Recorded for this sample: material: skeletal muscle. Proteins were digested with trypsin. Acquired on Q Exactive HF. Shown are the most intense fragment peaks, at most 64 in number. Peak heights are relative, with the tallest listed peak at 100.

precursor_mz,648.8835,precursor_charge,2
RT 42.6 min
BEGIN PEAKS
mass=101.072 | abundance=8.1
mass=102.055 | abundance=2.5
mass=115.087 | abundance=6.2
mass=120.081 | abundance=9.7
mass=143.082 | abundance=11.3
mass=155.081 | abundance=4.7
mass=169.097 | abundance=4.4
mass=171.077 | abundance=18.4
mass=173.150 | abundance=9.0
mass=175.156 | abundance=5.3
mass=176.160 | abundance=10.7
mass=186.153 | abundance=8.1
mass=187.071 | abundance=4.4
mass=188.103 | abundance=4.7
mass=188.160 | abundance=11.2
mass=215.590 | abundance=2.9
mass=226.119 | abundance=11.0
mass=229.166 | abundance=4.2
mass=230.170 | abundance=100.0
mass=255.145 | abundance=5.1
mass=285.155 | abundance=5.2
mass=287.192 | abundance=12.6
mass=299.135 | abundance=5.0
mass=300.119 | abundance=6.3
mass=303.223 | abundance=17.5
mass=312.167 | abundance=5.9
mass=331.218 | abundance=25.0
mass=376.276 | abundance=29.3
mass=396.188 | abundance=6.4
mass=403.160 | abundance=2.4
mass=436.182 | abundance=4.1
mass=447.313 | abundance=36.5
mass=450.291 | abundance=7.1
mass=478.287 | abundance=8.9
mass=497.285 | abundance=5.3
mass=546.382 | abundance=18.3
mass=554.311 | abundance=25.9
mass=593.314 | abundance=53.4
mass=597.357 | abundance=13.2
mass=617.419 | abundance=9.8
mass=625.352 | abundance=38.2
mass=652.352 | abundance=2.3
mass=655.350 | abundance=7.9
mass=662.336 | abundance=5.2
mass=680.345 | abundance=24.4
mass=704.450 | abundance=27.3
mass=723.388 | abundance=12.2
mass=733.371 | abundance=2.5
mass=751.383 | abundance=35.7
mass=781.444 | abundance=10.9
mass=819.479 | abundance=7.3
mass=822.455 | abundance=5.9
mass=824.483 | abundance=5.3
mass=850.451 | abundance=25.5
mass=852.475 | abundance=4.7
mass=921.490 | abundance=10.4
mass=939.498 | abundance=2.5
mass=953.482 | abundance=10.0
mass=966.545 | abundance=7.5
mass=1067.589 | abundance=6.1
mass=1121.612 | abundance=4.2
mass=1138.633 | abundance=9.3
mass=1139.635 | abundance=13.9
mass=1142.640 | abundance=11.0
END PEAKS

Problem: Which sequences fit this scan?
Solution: [+229.1629]-TFDSAVAK[+229.1629] - almost certain

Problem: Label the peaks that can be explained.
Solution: imm F 120.081; whole tag 230.170; a1 303.223; b1 331.218; y1 376.276; y2 447.313; a2 450.291; b2 478.287; y3 546.382; b3 593.314; y4 617.419; a4 652.352; b4-H2O 662.336; b4 680.345; y5 704.450; a5 723.388; b5-H2O 733.371; b5 751.383; y6 819.479; a6 822.455; b6 850.451; b7 921.490; y7 966.545

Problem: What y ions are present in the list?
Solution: y1, y2, y3, y4, y5, y6 and y7.

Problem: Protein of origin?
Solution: MICOS complex subunit Mic60 (Immt, Q8CAQ8), residues 443 to 450.